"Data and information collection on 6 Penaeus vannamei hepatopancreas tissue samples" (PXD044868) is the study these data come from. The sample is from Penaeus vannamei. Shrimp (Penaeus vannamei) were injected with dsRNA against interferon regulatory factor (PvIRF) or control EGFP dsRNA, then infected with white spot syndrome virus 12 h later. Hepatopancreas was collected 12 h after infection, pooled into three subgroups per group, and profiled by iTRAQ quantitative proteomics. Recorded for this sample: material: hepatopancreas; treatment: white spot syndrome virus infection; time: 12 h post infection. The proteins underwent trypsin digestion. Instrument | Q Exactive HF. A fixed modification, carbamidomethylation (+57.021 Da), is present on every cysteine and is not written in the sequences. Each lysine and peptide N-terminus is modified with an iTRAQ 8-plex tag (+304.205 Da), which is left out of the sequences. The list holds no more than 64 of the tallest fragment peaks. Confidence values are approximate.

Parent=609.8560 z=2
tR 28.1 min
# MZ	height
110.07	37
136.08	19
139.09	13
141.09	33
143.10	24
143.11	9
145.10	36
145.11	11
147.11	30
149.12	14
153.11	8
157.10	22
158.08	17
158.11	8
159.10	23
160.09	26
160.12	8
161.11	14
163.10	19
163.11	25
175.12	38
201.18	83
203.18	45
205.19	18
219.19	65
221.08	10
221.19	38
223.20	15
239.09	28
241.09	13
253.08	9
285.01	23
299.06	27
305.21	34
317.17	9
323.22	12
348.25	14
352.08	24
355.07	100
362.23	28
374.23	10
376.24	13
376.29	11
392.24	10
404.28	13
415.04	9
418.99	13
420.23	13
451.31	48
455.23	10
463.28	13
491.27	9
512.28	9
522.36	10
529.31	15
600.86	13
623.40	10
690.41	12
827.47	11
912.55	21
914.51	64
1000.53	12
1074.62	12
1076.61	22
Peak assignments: y1 +R 175.12 | y5 529.31 | y8 +ALN 827.47 | b1 +S 392.24 | b2 +A 463.28 | b4 +LN 690.41 | y5-17 512.28 | prec-18^2 600.86
Proposed sequence: SALNPSGIR
Probability correct: 90%
PTMs: only the fixed ones | Precursor error: -5.0 ppm | Species: Penaeus vannamei